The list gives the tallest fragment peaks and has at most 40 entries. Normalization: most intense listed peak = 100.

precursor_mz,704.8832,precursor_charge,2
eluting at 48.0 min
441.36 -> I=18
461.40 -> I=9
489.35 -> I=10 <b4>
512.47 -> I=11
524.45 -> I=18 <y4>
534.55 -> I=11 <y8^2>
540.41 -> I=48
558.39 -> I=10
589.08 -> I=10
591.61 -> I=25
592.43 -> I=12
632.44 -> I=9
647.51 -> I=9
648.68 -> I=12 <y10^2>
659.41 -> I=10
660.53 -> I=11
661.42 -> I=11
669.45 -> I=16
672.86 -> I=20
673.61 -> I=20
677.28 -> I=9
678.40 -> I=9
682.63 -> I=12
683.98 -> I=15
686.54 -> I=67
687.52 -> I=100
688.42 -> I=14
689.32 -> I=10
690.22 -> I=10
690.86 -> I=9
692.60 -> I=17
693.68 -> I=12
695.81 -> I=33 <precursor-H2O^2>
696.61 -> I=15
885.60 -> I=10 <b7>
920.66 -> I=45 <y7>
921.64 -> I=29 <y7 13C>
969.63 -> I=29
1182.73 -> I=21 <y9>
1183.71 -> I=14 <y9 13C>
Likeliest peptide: LLDM(ox)PLWYLTK
Reliability: near certain, 98%
Modified residues: oxidation on M4 | Theoretical neutral mass: 1407.7472 Da | Precursor error: +3.3 ppm | Explained intensity: 26% | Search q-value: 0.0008 | Source protein: DNA topoisomerase 2-alpha (TOP2A, P11388) | Position in protein: 1128-1138 | Measured neutral mass: 1407.752 Da | Stretches of unproven order: P5-W7, Y8-K11

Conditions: Species sampled: Homo sapiens. Sample details: strain: HEK293T; material: cells; treatment: bait: MALAT1-targeting guide RNA; method: CARPID proximity labelling, LC-MS/MS. Protease used: trypsin. MS2 resolution: low (0.5 m/z tolerance).